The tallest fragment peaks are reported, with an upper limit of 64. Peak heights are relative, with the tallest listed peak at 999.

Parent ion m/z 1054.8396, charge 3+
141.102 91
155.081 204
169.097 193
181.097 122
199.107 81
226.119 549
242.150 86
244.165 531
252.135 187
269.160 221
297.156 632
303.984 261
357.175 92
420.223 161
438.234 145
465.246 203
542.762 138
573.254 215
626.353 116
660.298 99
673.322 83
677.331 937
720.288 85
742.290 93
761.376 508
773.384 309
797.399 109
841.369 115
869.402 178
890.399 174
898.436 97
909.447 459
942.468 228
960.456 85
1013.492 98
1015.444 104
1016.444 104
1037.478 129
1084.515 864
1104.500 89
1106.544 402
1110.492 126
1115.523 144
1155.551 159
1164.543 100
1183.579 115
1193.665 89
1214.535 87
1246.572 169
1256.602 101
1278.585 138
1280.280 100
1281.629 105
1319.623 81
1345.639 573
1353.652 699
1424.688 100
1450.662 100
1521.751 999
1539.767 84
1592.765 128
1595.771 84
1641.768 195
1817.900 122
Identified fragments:
  141.102 int AP-CO
  155.081 int PG
  169.097 int AP
  181.097 int PT-H2O
  199.107 int PT
  226.119 int PGA
  242.150 b2
  244.165 y2
  297.156 int PGAA
  357.175 b3
  438.234 b4-H2O
  465.246 int PGAAPA
  542.762 y10 2+
  573.254 int PMGGMV
  626.353 b6
  677.331 y13 2+
  761.376 y15 2+
  773.384 b7
  909.447 y19 2+
  1084.515 y10
  1115.523 b11
  1155.551 y11
  1246.572 b12
  1256.602 y12
  1281.629 b13-CH4SO
  1345.639 b13
  1353.652 y13
  1424.688 y14
  1521.751 y15
  1592.765 y16
  1641.768 b17
  1817.900 y19
Candidates, best first:
1) IQDVGLM(ox)PMGGMVPGAAPAPTAPEAAEEDVPK (highly likely, 90%)
Modifications: oxidation on M7
Calculated mass: 3161.5083 Da
Precursor error: -3.6 ppm
Bond coverage: 15 of 31
Protein's organism: Bos taurus

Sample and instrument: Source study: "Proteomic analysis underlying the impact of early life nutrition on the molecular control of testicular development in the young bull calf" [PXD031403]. Species sampled: Bos taurus. The sample: material: testes parenchyma. Proteins were subjected to digestion with trypsin. Instrument: Q Exactive (fragmentation by HCD).